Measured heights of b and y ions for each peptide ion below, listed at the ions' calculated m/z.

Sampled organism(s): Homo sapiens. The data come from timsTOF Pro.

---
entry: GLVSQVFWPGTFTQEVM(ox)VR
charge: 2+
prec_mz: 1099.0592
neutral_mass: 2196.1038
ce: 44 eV
mz_values: [270.181, 274.187, 357.213, 421.223, 485.272, 520.291, 584.340, 649.334, 731.409, 777.392, 878.440, 917.488, 1014.541, 1025.508, 1126.556, 1172.610, 1183.578, 1280.630, 1319.678, 1466.710, 1613.778]
intensity_values: [61, 29, 14, 14, 99, 25, 100, 39, 69, 21, 16, 75, 5, 45, 5, 27, 11, 45, 14, 5, 5]
assignment: ["b3", "y2", "b4", "y3", "b5", "y4", "b6", "y5", "b7", "y6", "y7", "b8", "b9", "y8", "y9", "b11", "y10", "y11", "b12", "y12", "y13"]

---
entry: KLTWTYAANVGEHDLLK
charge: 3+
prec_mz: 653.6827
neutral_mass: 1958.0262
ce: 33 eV
mz_values: [260.197, 343.234, 373.281, 406.219, 432.734, 455.753, 488.308, 512.775, 529.313, 574.809, 583.812, 625.367, 630.361, 665.344, 667.841, 715.867, 736.370, 754.409, 793.424, 808.907, 811.431, 859.431, 864.461, 910.499, 935.499, 1024.542, 1049.542, 1095.579, 1430.727]
intensity_values: [20, 36, 40, 100, 73, 49, 49, 62, 51, 85, 62, 46, 28, 54, 65, 37, 24, 17, 52, 50, 88, 44, 33, 39, 44, 56, 54, 35, 19]
assignment: ["y2", "b3", "y3", "y7 2+", "b7 2+", "y8 2+", "y4", "y9 2+", "b4", "b10 2+", "y11 2+", "y5", "b5", "y12 2+", "b12 2+", "y13 2+", "b13 2+", "y6", "b6", "y14 2+", "y7", "y15 2+", "b7", "y8", "b8", "y9", "b9", "y10", "y13"]

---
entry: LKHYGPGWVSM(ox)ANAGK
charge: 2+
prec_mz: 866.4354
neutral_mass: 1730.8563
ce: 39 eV
mz_values: [242.186, 275.171, 379.245, 389.214, 460.251, 542.309, 599.330, 607.287, 694.319, 696.383, 753.404, 793.387, 939.484, 1036.488, 1038.552, 1133.541, 1190.562, 1353.626, 1457.699, 1490.685]
intensity_values: [30, 86, 100, 81, 85, 100, 62, 33, 49, 42, 32, 39, 44, 47, 38, 37, 66, 18, 58, 28]
assignment: ["b2", "y3", "b3", "y4", "y5", "b4", "b5", "y6", "y7", "b6", "b7", "y8", "b8", "y10", "b9", "y11", "y12", "y13", "b13", "y14"]

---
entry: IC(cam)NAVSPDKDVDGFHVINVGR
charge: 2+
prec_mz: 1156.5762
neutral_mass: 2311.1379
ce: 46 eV
mz_values: [232.140, 331.209, 445.252, 459.202, 558.270, 794.463, 998.553, 1212.648, 1314.599, 1327.675, 1667.850]
intensity_values: [54, 85, 61, 100, 65, 18, 79, 55, 49, 15, 44]
assignment: ["y2", "y3", "y4", "b4", "b5", "y7", "y9", "y11", "b12", "y12", "y15"]

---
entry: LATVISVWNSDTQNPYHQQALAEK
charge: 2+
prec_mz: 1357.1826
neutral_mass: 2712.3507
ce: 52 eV
mz_values: [347.193, 385.245, 460.277, 498.329, 531.314, 585.361, 659.372, 684.429, 787.431, 870.508, 924.490, 1184.606, 1186.610, 1287.658, 1298.649, 1415.717, 1529.759]
intensity_values: [67, 100, 39, 60, 78, 41, 40, 22, 64, 32, 52, 31, 20, 38, 38, 11, 32]
assignment: ["y3", "b4", "y4", "b5", "y5", "b6", "y6", "b7", "y7", "b8", "y8", "y10", "b11", "b12", "y11", "b13", "b14"]

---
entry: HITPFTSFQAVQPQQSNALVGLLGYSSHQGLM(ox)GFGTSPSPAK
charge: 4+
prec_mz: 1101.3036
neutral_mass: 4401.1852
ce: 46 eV
mz_values: [251.150, 315.203, 352.198, 446.232, 449.251, 466.237, 474.743, 530.267, 565.785, 586.320, 596.319, 615.319, 679.349, 697.367, 784.399, 791.904, 855.934, 891.457, 899.450, 931.467, 948.479, 962.947, 991.990, 1019.489, 1048.532, 1059.526, 1095.514, 1098.066, 1104.541, 1126.577, 1130.563, 1154.076, 1183.119, 1210.618, 1229.631, 1303.158, 1346.674, 1357.690, 1523.259]
intensity_values: [39, 40, 21, 22, 16, 39, 51, 62, 100, 30, 33, 34, 27, 24, 40, 56, 30, 15, 44, 8, 26, 21, 39, 42, 18, 51, 89, 15, 46, 35, 17, 32, 29, 34, 28, 39, 26, 18, 50]
assignment: ["b2", "y3", "b3", "y9 2+", "b4", "b8 2+", "y10 2+", "b9 2+", "b10 2+", "y6", "b5", "b11 2+", "b12 2+", "b6", "b7", "b14 2+", "b15 2+", "y9", "b16 2+", "b8", "y10", "y19 2+", "b18 2+", "y20 2+", "b19 2+", "b9", "y11", "b20 2+", "y22 2+", "b21 2+", "b10", "y23 2+", "b22 2+", "y24 2+", "b11", "y26 2+", "y27 2+", "b12", "y30 2+"]

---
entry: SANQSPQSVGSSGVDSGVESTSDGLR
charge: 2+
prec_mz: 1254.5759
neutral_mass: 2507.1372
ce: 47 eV
mz_values: [273.119, 345.224, 401.178, 460.251, 488.210, 547.283, 585.263, 648.331, 713.321, 735.363, 800.353, 864.406, 899.422, 956.443, 963.474, 1020.496, 1043.475, 1107.528, 1130.507, 1222.555, 1286.597, 1378.645, 1401.624, 1465.677, 1488.656, 1609.730, 1644.746]
intensity_values: [100, 79, 79, 83, 50, 73, 83, 94, 79, 45, 15, 41, 79, 66, 12, 37, 72, 67, 85, 59, 46, 12, 32, 29, 39, 51, 26]
assignment: ["b3", "y3", "b4", "y4", "b5", "y5", "b6", "y6", "b7", "y7", "b8", "y8", "b9", "b10", "y9", "y10", "b11", "y11", "b12", "y12", "b14", "y14", "b15", "y15", "b16", "y17", "b18"]

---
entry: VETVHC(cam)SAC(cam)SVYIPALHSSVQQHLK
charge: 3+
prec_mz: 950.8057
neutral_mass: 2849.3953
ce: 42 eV
mz_values: [229.118, 260.197, 330.166, 397.256, 525.314, 532.286, 566.232, 566.293, 588.828, 615.766, 653.373, 672.873, 697.297, 726.324, 729.415, 752.441, 753.839, 810.946, 813.356, 837.884, 839.473, 884.393, 926.505, 962.956, 984.012, 1006.472, 1044.424, 1063.047, 1063.564, 1131.456, 1143.062, 1163.551, 1176.648, 1211.591, 1227.581, 1230.524, 1296.110, 1344.738, 1393.588, 1506.672]
intensity_values: [46, 36, 34, 19, 33, 26, 56, 29, 52, 70, 19, 100, 46, 25, 31, 15, 22, 34, 11, 13, 11, 23, 31, 28, 22, 17, 35, 17, 26, 33, 31, 33, 5, 23, 12, 5, 20, 24, 11, 25]
assignment: ["b2", "y2", "b3", "y3", "y4", "y9 2+", "b10 2+", "b5", "y10 2+", "b11 2+", "y5", "y12 2+", "b12 2+", "b6", "y13 2+", "y6", "b13 2+", "y14 2+", "b7", "b15 2+", "y7", "b8", "y8", "b17 2+", "y17 2+", "b18 2+", "b9", "y19 2+", "y9", "b10", "y20 2+", "b21 2+", "y10", "y21 2+", "b22 2+", "b11", "b23 2+", "y12", "b12", "b13"]